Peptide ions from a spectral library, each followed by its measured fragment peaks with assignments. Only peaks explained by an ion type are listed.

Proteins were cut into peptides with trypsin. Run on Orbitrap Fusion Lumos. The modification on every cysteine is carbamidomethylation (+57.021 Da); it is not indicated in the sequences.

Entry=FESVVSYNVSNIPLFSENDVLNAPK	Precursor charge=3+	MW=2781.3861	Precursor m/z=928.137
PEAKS
mz[183.149]=49 internal IP-CO
mz[202.082]=11 internal SN
mz[211.144]=43 internal IP
mz[244.166]=54 y2+
mz[249.124]=34 a2+
mz[277.119]=47 b2+
mz[278.117]=11 internal YN
mz[315.204]=19 y3+
mz[346.140]=45 b3-H2O+
mz[358.214]=15 internal PLF
mz[364.151]=29 b3+
mz[365.148]=21 internal SYN
mz[429.247]=28 y4+
mz[445.212]=29 b4-H2O+
mz[464.216]=27 internal VSYN
mz[542.331]=37 y5+
mz[641.400]=21 y6+
mz[688.329]=10 internal PLFSEN
mz[870.469]=29 y8+
mz[926.428]=14 b8+
mz[999.510]=18 y9+
mz[1025.498]=12 b9+
mz[1086.546]=71 y10+
mz[1216.582]=10 y11-NH3+
mz[1233.614]=63 y11+
mz[1346.702]=16 y12+
mz[1426.726]=23 y13-NH3+
mz[1443.750]=100 y13+
Reliability: 0.99

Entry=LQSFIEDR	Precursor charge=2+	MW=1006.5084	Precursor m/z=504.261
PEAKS
mz[120.080]=17 imm(F)
mz[175.119]=25 y1+
mz[242.149]=20 b2+
mz[419.194]=10 y3+
mz[476.252]=17 b4+
mz[679.342]=15 y5+
mz[766.374]=100 y6+
mz[876.433]=22 y7-H2O+
mz[877.412]=26 y7-NH3+
Reliability: 0.99

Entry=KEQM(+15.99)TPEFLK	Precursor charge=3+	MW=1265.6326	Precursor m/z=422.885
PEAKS
mz[120.080]=100 imm(F)
mz[129.102]=58 y1-H2O+
mz[130.086]=28 y1-NH3+
mz[147.112]=58 y1+
mz[240.134]=14 b2-H2O+
mz[260.196]=20 y2+
mz[374.170]=46 internal PEF
mz[386.204]=32 b3+
mz[407.265]=26 y3+
mz[469.239]=16 b4-CH4SO+
mz[536.305]=16 y4+
mz[633.357]=68 y5+
Reliability: 0.99

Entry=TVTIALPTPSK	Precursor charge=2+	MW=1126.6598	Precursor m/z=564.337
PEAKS
mz[129.102]=20 y1-H2O+
mz[147.113]=9 y1+
mz[173.128]=100 a2+
mz[187.144]=27 internal TI-CO
mz[199.107]=5 internal PT
mz[201.123]=36 b2+
mz[215.139]=16 internal TI
mz[234.145]=6 y2+
mz[284.161]=23 b3-H2O+
mz[286.176]=18 internal TIA
mz[302.171]=15 b3+
mz[331.198]=63 y3+
mz[511.287]=20 y5-H2O+
mz[529.299]=71 y5+
mz[642.382]=24 y6+
mz[713.420]=81 y7+
mz[826.496]=19 y8+
mz[927.551]=87 y9+
Reliability: 0.99

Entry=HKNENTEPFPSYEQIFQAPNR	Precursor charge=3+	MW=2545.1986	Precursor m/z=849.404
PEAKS
mz[175.119]=22 y1+
mz[242.149]=34 internal QI
mz[244.092]=32 internal NE
mz[369.187]=18 y3-NH3+
mz[386.214]=20 y3+
mz[457.250]=25 y4+
mz[585.308]=18 y5+
mz[732.375]=100 y6+
mz[845.456]=40 y7+
mz[853.376]=28 b7+
mz[973.516]=58 y8+
mz[1097.489]=20 b9+
mz[1102.553]=48 y9+
mz[1265.629]=33 y10+
mz[1352.649]=40 y11+
mz[1449.702]=98 y12+
Reliability: 0.99